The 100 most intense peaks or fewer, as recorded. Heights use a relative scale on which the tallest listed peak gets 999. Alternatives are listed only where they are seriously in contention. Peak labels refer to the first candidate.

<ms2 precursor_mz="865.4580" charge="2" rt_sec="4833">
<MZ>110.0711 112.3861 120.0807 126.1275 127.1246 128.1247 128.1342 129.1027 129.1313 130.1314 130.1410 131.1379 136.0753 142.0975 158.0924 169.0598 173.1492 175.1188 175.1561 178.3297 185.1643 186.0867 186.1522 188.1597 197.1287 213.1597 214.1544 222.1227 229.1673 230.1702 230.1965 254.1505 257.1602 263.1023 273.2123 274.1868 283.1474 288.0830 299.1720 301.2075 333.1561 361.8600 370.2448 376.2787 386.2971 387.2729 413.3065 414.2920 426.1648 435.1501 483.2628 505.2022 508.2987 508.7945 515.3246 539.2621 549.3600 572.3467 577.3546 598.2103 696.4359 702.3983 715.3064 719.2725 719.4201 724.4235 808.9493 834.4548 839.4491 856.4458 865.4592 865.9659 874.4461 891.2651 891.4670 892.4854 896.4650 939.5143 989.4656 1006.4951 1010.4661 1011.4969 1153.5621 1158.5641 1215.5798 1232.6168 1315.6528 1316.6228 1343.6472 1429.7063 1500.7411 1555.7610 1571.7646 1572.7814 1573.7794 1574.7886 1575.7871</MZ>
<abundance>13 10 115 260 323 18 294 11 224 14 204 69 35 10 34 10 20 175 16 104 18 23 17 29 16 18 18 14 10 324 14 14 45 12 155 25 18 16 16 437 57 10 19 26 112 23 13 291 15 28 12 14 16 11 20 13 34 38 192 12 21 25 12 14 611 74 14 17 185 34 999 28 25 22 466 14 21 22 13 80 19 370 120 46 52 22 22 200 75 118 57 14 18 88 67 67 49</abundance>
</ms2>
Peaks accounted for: 175.1188 y1 | 274.1868 y2 | 387.2729 y3 | 515.3246 y4 | 572.3467 y5 | 719.4201 y6 | 834.4548 y7 | 891.4670 y8 | 1006.4951 y9 | 1153.5621 y10 | 1316.6228 y11 | 1429.7063 y12 | 301.2075 b1 | 414.2920 b2 | 577.3546 b3 | 724.4235 b4 | 839.4491 b5 | 896.4650 b6 | 1011.4969 b7 | 1158.5641 b8 | 1215.5798 b9 | 1343.6472 b10 | 158.0924 y1-NH3 | 257.1602 y2-NH3 | 370.2448 y3-NH3 | 702.3983 y6-NH3 | 874.4461 y8-NH3 | 989.4656 y9-NH3 | 273.2123 a1 | 386.2971 a2 | 549.3600 a3 | 1315.6528 a10 | 856.4458 parent-H2O^2 | 865.4592 parent^2 | 185.1643 IV-CO internal | 186.0867 GQ internal | 213.1597 IV internal | 263.1023 FD internal | 288.0830 DGD internal | 299.1720 GQI internal | 333.1561 FGQ internal | 426.1648 YFD internal | 435.1501 FDGD internal | 120.0807 imm(F) | 136.0753 imm(Y) | 230.1702 tag ion | 126.1275 reporter | 127.1246 reporter | 128.1247 reporter | 128.1342 reporter | 129.1313 reporter | 130.1314 reporter | 130.1410 reporter | 131.1379 reporter | 865.9659 parent^2 isotope
Sequence: [TMT6plex]-AIYFDGDFGQIVR (confidence 0.99)
Theoretical neutral mass: 1728.9038 Da
Precursor mass error: -1.4 ppm
Backbone bonds with an ion: 12 of 12
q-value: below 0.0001
Protein match: Elongation factor G, mitochondrial (GFM1, Q96RP9)
Precursor neutral mass: 1728.901 Da
Order taken from the database: none

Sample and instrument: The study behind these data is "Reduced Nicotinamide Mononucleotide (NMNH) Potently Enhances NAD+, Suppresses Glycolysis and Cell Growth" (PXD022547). Sample organism: Homo sapiens. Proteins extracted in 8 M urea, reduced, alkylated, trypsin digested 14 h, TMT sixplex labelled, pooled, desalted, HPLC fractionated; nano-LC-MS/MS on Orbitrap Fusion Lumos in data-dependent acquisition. Recorded for this sample: material: cultured cells. Digestion of the proteins employed trypsin. Run on Orbitrap Fusion Lumos, fragmented with HCD.